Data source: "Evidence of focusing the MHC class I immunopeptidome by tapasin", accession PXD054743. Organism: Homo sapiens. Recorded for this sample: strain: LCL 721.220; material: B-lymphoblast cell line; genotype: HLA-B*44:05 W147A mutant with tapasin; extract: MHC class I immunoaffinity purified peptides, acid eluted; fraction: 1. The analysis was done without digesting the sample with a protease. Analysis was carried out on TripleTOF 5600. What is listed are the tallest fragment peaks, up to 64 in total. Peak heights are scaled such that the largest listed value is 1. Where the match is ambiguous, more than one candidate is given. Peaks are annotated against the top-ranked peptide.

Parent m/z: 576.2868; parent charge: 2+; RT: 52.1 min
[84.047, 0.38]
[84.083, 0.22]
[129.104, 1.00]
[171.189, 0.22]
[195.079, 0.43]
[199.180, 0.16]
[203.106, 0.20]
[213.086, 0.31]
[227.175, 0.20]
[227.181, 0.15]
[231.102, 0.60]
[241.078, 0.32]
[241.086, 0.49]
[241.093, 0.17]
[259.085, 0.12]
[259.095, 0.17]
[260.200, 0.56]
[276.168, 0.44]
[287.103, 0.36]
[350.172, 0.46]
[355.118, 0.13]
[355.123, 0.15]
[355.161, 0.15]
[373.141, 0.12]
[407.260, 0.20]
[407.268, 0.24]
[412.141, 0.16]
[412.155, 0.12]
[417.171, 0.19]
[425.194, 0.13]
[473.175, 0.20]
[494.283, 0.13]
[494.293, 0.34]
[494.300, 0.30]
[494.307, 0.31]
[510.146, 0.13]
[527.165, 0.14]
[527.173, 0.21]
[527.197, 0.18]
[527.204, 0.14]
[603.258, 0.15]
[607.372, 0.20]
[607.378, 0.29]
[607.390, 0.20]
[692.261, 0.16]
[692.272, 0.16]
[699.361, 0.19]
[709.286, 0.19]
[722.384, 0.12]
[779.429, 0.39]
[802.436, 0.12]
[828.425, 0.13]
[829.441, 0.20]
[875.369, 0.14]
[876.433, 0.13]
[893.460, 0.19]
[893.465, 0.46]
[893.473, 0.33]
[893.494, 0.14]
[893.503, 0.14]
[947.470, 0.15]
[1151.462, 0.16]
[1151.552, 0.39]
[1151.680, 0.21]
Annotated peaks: 260.200 y2 +KL, 407.268 y3 +F, 494.300 y4 +S, 607.378 y5 +L, 779.429 y7 +GD, 893.473 y8 +N, 259.095 b2 +EE, 373.141 b3 +N, 876.433 y8-NH3, 241.078 b2-H2O, 355.123 b3-H2O, 412.141 b4-H2O, 527.173 b5-H2O, 231.102 a2, 287.103 int NGD
Candidate: EENGDLSFKL (99%)
Calculated monoisotopic mass: 1150.5506 Da
Bond coverage: 6 of 9
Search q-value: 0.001
Protein: Nuclear mitotic apparatus protein 1 (NUMA1, Q14980)
Position in protein: 318-327
Residues the ladder does not order: G4-D5, K9-L10